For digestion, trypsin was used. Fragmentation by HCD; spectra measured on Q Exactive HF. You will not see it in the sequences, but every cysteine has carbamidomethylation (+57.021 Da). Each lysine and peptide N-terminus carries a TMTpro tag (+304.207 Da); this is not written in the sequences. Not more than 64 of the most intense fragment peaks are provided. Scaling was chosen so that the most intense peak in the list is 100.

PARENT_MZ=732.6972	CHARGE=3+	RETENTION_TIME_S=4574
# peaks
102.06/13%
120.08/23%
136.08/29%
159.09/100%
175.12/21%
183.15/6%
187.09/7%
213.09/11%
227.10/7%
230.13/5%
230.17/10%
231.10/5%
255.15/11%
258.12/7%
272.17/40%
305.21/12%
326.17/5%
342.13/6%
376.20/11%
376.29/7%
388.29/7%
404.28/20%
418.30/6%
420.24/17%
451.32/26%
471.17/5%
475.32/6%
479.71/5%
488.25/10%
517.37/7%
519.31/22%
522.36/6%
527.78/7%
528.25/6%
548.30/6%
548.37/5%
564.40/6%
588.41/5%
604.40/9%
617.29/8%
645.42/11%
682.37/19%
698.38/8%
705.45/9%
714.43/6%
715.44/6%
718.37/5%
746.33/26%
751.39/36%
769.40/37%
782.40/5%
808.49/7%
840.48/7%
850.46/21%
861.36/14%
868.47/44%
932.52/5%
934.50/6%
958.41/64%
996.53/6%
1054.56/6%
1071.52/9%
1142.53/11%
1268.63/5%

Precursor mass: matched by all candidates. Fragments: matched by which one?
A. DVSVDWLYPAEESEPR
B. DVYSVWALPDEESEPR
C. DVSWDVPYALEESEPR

B, which is DVYSVWALPDEESEPR. How many b and y ions match? 7 for A, 15 for B and 7 for C.

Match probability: 99%
Peaks accounted for:
175.12	y1
272.17	y2
488.25	y4
617.29	y5
746.33	y6
861.36	y7
958.41	y8
479.71	y8(2+)
1142.53	y10
420.24	b1
519.31	b2
682.37	b3
769.40	b4
868.47	b5
1054.56	b6
255.15	y2-17
751.39	b4-18
850.46	b5-18
840.48	a5
213.09	int(PD)
227.10	int(EP)
230.13	int(WA-28)
258.12	int(WA)
326.17	int(LPD)
342.13	int(PDE)
471.17	int(PDEE)
102.06	Imm-E
136.08	Imm-Y
159.09	Imm-W
305.21	whole tag